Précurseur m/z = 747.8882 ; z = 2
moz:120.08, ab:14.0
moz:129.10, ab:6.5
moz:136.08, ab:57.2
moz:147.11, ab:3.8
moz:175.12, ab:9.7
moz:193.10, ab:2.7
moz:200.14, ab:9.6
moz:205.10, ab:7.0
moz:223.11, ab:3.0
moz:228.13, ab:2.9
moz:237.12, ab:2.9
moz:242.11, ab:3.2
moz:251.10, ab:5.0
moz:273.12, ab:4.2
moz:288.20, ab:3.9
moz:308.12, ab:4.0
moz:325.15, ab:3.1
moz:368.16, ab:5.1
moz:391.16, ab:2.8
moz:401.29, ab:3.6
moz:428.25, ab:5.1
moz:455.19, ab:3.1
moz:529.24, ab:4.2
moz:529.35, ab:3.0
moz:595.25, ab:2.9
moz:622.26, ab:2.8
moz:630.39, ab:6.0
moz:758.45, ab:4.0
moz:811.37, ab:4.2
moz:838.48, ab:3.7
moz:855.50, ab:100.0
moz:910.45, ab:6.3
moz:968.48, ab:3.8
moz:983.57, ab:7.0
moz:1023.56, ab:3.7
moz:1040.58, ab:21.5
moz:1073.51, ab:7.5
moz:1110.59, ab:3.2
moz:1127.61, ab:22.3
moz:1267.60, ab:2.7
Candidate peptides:
  FGYSGQPQTQLIR (weak)
  FGYSGQPQTQIIR (weak)
Explained peaks, assuming the first: y1 (175.12), y2 (288.20), y3 (401.29), y4 (529.35), y5 (630.39), y6 (758.45), y7 (855.50), y7^2 (428.25), y8 (983.57), y9 (1040.58), y10 (1127.61), b2 (205.10), b3 (368.16), b4 (455.19), y7-NH3 (838.48), y9-NH3 (1023.56), y10-NH3 (1110.59), b6-H2O (622.26), internal YS-CO (223.11), internal YS (251.10), internal SGQ (273.12), internal GYS (308.12), imm F (120.08), imm Y (136.08)

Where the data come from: The sample was digested using trypsin. Spectra from Q Exactive HF, fragmentation method HCD.